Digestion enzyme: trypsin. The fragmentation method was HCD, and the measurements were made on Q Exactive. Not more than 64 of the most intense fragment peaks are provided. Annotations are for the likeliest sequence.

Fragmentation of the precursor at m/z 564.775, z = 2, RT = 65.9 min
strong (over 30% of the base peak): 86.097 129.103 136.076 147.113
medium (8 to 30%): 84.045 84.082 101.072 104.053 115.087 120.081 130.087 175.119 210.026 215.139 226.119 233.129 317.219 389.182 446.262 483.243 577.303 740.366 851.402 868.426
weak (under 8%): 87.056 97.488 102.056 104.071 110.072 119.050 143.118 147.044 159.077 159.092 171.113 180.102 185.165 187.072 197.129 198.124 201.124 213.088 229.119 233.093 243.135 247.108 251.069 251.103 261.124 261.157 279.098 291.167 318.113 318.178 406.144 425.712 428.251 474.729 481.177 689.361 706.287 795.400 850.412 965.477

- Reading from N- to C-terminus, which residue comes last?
  Lysine (K).

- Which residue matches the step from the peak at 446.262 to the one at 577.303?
  The gap comes to 131.041. The residue that fits is methionine (M), residue mass 131.040.

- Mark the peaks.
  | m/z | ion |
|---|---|
| 84.045 | imm. E-H2O |
| 84.082 | imm. K-NH3 |
| 86.097 | imm. L/I |
| 101.072 | imm. Q |
| 102.056 | imm. E |
| 104.053 | imm. M |
| 129.103 | y1-H2O |
| 130.087 | y1-NH3 |
| 136.076 | imm. Y |
| 143.118 | internal GI-CO |
| 147.113 | y1 |
| 159.077 | internal EG-CO |
| 171.113 | internal GI |
| 187.072 | internal EG |
| 198.124 | internal PQ-CO |
| 226.119 | internal PQ |
| 233.129 | a2 |
| 261.124 | b2 |
| 317.219 | y3 |
| 318.113 | internal MEG |
| 389.182 | b3 |
| 425.712 | y7-H2O²⁺ |
| 428.251 | y4-H2O |
| 446.262 | y4 |
| 474.729 | y8-NH3²⁺ |
| 481.177 | internal YMEG |
| 483.243 | y8²⁺ |
| 577.303 | y5 |
| 706.287 | internal PQYMEG |
| 740.366 | y6 |
| 850.412 | y7-H2O |
| 851.402 | y7-NH3 |
| 868.426 | y7 |
| 965.477 | y8 |

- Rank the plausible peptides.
  1. YPQYMEGIK [99%]

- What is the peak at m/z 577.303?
  m/z 577.303 is identified as y5, representing the last 5 residues (MEGIK), charge 1+.

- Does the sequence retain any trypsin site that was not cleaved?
  Zero missed sites.

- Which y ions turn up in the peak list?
  y1, y3, y4, y5, y6, y7 and y8.

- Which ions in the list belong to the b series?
  b2 and b3.